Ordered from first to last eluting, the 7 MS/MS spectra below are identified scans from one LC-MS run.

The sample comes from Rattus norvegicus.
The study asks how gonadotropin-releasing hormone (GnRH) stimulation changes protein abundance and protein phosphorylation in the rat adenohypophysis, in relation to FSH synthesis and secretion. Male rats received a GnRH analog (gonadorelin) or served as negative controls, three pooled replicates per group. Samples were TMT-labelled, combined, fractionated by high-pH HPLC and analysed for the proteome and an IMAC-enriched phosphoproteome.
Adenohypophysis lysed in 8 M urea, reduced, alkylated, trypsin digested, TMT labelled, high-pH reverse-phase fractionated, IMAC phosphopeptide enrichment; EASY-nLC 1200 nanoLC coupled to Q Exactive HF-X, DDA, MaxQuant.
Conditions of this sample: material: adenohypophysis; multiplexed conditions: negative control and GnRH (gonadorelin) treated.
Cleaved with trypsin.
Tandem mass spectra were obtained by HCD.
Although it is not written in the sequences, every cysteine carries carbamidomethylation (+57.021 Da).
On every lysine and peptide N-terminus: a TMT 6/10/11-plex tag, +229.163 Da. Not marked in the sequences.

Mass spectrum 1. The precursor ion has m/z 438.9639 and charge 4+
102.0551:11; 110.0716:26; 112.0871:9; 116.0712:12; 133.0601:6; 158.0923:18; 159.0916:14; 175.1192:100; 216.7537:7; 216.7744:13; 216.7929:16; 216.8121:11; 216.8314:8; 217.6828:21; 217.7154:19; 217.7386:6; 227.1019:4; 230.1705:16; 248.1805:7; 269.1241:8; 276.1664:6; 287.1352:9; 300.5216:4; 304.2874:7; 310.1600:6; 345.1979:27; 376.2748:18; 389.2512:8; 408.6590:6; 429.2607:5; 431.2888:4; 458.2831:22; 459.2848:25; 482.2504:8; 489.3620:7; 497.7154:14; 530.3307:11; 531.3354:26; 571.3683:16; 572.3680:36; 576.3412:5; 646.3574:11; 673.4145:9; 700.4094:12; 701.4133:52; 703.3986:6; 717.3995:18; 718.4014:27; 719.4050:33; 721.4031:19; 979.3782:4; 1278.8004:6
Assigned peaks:
175.1192 y1 +R
276.1664 y2 +T
389.2512 y3 +I
345.1979 b1 +D
482.2504 b2 +H
310.1600 b3^2 +H
497.7154 b6^2 +MED
158.0923 y1-NH3
102.0551 E immonium
110.0716 H immonium
112.0871 R-NH3 immonium
159.0916 W immonium
230.1705 tag ion
Candidates:
#1 DHHMEDPSWITR | 99%

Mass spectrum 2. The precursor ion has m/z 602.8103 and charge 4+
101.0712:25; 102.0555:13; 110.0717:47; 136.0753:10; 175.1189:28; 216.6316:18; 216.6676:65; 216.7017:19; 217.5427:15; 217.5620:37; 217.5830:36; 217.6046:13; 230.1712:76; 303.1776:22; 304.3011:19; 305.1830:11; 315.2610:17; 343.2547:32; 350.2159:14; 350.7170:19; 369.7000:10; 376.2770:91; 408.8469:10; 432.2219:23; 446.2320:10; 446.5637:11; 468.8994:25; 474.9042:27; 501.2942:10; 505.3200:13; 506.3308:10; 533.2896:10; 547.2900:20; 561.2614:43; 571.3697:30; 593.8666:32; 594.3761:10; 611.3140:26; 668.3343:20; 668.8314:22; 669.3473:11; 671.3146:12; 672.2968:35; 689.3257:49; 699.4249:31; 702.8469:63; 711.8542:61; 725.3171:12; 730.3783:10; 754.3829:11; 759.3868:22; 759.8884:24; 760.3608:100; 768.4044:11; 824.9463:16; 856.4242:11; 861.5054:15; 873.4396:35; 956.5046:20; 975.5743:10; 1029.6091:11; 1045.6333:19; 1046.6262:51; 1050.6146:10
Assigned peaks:
175.1189 y1 +R
303.1776 y2 +Q
432.2219 y3 +E
561.2614 y4 +E
689.3257 y5 +Q
760.3608 y6 +A
873.4396 y7 +L
343.2547 b1 +I
305.1830 b3^2 +HE
369.7000 b4^2 +E
956.5046 b6 +FA
547.2900 b7^2 +H
611.3140 b8^2 +Q
668.3343 b9^2 +N
711.8542 b10^2 +S
474.9042 b10^3
768.4044 b11^2 +L
824.9463 b12^2 +L
671.3146 y5-H2O
672.2968 y5-NH3
856.4242 y7-NH3
702.8469 b10-H2O^2
759.3868 b11-H2O^2
759.8884 b11-NH3^2
315.2610 a1
101.0712 Q immonium
102.0555 E immonium
110.0717 H immonium
230.1712 tag ion
668.8314 b9^2 M+1
Candidates:
#1 IHEEFAHQNSLLAQEEQR | 99%

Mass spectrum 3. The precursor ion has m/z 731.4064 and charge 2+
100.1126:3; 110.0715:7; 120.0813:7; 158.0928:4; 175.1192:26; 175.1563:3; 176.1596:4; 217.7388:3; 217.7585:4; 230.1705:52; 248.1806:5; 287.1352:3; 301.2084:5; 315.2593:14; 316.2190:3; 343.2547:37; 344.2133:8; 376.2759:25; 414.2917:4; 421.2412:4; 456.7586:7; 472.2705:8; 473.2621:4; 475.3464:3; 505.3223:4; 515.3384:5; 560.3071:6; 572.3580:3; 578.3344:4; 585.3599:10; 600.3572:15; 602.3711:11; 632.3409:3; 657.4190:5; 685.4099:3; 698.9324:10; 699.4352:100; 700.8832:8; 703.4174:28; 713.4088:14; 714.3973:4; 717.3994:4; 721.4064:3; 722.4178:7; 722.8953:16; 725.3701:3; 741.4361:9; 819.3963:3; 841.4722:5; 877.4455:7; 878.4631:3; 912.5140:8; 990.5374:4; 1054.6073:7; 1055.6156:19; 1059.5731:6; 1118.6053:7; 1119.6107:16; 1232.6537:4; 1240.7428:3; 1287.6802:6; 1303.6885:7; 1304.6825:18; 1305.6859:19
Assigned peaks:
175.1192 y1 +R
877.4455 y7
990.5374 y8 +I
1118.6053 y9 +Q
344.2133 b1 +N
472.2705 b2 +Q
585.3599 b3 +I
713.4088 b4 +Q
841.4722 b5 +Q
912.5140 b6 +A
1059.5731 b7 +F
1287.6802 b9 +VE
158.0928 y1-NH3
287.1352 y2-NH3
316.2190 a1
722.8953 precursor-NH3^2
120.0813 F immonium
230.1705 tag ion
Candidates:
#1 NQIQQAFVER | 99%

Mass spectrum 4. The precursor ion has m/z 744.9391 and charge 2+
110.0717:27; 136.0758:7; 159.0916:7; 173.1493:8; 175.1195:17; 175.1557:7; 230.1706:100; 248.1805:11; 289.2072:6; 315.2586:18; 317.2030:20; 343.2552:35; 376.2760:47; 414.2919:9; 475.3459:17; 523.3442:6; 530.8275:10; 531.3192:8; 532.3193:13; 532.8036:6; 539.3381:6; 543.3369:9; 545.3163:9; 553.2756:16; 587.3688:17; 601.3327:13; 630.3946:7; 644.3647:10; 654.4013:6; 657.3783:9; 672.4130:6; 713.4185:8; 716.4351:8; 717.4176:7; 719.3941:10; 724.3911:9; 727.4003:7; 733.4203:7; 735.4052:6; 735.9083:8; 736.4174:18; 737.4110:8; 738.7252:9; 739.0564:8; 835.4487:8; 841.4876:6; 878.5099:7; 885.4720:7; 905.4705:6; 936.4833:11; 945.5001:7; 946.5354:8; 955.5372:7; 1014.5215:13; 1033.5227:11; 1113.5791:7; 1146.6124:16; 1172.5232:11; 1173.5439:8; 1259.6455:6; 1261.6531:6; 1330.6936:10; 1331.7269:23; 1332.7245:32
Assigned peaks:
376.2760 y1 +K
475.3459 y2 +V
733.4203 y4 +EE
946.5354 y6 +NV
1146.6124 y8 +AE
343.2552 b1 +I
414.2919 b2 +A
543.3369 b3 +E
657.3783 b4 +N
885.4720 b6 +VE
1014.5215 b7 +E
1113.5791 b8 +V
587.3688 y3-NH3
315.2586 a1
736.4174 precursor-NH3^2
230.1706 tag ion
Candidates:
#1 IAENVEEVK | 99%

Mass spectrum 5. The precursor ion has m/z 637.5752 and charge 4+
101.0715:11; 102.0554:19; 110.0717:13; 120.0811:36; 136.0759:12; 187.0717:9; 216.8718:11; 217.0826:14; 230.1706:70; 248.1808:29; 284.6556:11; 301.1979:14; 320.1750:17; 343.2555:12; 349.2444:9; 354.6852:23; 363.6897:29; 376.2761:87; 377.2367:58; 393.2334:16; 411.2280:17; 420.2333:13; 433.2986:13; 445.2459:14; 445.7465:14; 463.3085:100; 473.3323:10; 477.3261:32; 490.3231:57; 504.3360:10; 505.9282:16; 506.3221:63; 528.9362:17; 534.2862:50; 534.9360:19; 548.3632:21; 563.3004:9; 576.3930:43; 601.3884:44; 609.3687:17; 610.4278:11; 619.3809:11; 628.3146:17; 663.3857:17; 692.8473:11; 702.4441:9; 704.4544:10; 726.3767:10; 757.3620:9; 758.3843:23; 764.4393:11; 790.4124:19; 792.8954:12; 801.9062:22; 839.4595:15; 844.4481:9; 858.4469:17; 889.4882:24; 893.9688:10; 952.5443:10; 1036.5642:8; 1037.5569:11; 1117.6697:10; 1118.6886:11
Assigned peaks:
376.2761 y1 +K
463.3085 y2 +S
576.3930 y3 +L
704.4544 y4 +Q
284.6556 b3^2 +SHN
320.1750 b4^2 +A
726.3767 b5 +S
363.6897 b5^2
839.4595 b6 +I
420.2333 b6^2
952.5443 b7 +I
534.2862 b8^2 +D
628.3146 b10^2 +MG
692.8473 b11^2 +E
757.3620 b12^2 +E
354.6852 b5-H2O^2
411.2280 b6-H2O^2
101.0715 Q immonium
102.0554 E immonium
110.0717 H immonium
230.1706 tag ion
Candidates:
#1 SHNASIIDMGEESENQLSK | 99%

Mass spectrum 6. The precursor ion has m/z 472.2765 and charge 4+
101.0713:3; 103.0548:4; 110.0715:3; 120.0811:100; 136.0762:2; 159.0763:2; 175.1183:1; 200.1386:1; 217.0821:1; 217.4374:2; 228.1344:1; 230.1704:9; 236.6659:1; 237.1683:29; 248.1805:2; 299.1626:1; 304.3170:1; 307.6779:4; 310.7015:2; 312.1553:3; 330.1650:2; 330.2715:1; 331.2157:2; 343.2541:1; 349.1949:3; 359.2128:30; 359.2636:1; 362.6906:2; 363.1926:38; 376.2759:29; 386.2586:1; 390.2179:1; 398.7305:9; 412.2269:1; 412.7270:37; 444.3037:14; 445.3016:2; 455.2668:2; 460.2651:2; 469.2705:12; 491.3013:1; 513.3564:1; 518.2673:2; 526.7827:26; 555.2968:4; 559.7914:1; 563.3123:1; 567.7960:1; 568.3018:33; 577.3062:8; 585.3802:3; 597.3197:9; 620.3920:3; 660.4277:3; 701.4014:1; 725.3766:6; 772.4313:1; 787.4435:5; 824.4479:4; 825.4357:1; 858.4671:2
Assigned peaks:
376.2759 y1 +K
237.1683 y2^2 +P
620.3920 y3 +F
310.7015 y3^2
359.2128 b1 +E
460.2651 b2 +T
597.3197 b3 +H
299.1626 b3^2
725.3766 b4 +Q
363.1926 b4^2
824.4479 b5 +V
412.7270 b5^2
469.2705 b6^2 +L
526.7827 b7^2 +D
577.3062 b8^2 +T
518.2673 b7-NH3^2
568.3018 b8-H2O^2
331.2157 a1
200.1386 int(QV-CO)
217.0821 int(DT)
228.1344 int(QV)
312.1553 int(LDT-H2O)
330.1650 int(LDT)
101.0713 Q immonium
110.0715 H immonium
120.0811 F immonium
230.1704 tag ion
Candidates:
#1 ETHQVLDTLFPK | 99%

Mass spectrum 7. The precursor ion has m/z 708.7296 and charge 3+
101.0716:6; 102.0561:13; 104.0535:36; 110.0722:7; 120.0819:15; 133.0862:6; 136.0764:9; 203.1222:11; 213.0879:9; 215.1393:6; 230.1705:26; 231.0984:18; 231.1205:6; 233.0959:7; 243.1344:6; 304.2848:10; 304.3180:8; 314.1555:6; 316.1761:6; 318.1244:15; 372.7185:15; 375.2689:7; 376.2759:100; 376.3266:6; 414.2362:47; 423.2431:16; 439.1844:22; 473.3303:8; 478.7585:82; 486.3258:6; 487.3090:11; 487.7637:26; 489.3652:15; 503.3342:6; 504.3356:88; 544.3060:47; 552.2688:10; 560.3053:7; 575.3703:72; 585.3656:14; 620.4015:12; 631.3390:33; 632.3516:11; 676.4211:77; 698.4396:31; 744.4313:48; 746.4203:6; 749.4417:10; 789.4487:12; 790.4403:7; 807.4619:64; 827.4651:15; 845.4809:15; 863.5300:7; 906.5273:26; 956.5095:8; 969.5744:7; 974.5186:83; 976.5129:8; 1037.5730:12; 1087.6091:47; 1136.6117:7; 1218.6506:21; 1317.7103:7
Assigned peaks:
376.2759 y1 +K
504.3356 y2 +Q
575.3703 y3 +A
676.4211 y4 +T
807.4619 y5 +M
906.5273 y6 +V
1037.5730 y7 +M
560.3053 b3 +MQA
631.3390 b4 +A
744.4313 b5 +I
845.4809 b6 +T
974.5186 b7 +E
1087.6091 b8 +L
1218.6506 b9 +M
1317.7103 b10 +V
486.3258 y2-H2O
487.3090 y2-NH3
789.4487 y5-H2O
790.4403 y5-NH3
827.4651 b6-H2O
956.5095 b7-H2O
213.0879 int(TE-H2O)
215.1393 int(IT)
231.0984 int(TE)
233.0959 int(MT)
243.1344 int(EL)
101.0716 Q immonium
102.0561 E immonium
104.0535 M immonium
230.1705 tag ion
Candidates:
#1 MQAAITELMVMTAQK | 99%